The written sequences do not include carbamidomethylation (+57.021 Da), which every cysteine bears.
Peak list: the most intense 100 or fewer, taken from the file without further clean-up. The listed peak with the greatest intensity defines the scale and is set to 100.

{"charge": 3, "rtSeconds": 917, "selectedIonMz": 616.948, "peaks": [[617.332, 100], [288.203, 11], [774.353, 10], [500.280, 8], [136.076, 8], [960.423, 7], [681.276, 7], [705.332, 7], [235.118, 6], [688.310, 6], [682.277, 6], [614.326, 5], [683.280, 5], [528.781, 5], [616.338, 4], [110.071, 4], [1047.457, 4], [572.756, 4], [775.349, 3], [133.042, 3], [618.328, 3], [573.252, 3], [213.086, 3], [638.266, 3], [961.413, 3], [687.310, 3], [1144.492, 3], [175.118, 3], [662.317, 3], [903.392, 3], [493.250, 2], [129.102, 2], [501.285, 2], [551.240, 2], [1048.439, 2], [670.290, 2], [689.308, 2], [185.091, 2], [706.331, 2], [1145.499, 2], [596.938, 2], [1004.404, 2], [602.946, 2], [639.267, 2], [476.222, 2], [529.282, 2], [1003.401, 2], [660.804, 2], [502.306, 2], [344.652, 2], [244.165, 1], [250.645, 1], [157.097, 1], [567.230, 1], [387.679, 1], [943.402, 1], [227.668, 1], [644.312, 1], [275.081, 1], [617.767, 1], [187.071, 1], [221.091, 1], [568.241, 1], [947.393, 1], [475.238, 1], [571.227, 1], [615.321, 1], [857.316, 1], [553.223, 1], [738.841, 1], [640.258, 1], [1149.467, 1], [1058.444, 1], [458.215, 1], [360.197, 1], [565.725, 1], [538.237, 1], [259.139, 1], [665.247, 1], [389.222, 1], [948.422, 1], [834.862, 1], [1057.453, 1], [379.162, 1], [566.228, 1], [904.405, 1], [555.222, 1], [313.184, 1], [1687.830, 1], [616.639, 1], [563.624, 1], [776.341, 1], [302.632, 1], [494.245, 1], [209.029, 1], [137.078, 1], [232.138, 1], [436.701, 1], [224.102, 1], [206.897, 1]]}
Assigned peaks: 175.118 = y1 +R, 288.203 = y2 +L, 500.280 = y4 +PD, 250.645 = y4 2+, 614.326 = y5 +N, 774.353 = y6 +C, 387.679 = y6 2+, 903.392 = y7 +E, 960.423 = y8 +G, 1047.457 = y9 +S, 1144.492 = y10 +P, 572.756 = y10 2+, 235.118 = b2 +HP, 493.250 = b4 +SK(carb), 705.332 = b6 +PD, 538.237 = b10 2+, 379.162 = y6-NH3 2+, 943.402 = y8-NH3, 670.290 = y12-NH3 2+, 475.238 = b4-H2O, 476.222 = b4-NH3, 687.310 = b6-H2O, 688.310 = b6-NH3, 344.652 = b6-NH3 2+, 436.701 = b8-NH3 2+, 1057.453 = b10-H2O, 1058.444 = b10-NH3, 157.097 = PS-CO internal, 185.091 = PS internal, 187.071 = GE internal, 213.086 = PD internal, 259.139 = SK(carb) internal, 275.081 = CN internal, 110.071 = immonium H, 133.042 = immonium C(cam), 501.285 = y4 isotope, 689.308 = b6-NH3 isotope, 706.331 = b6 isotope, 1145.499 = y10 isotope
Possible identities:
* HPSK(carb)PDPSGECNPDLR: very likely
Mods: carbamylation on K4
Chemical formula: C75H117N25O28S
Monoisotopic mass: 1847.8221 Da
Share of listed intensity explained: 37%
Order not shown by the fragments: H1-P2, S3-K4, P5-D6, P13-D14

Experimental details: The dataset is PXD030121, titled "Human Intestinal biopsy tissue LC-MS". Organism of origin: Homo sapiens. Experimental condition: material: colon biopsy tissue; clinical group: severe ulcerative colitis; treatment: none (no infliximab history). Proteolysis was carried out with trypsin. These are HCD spectra acquired on Orbitrap Exploris 480.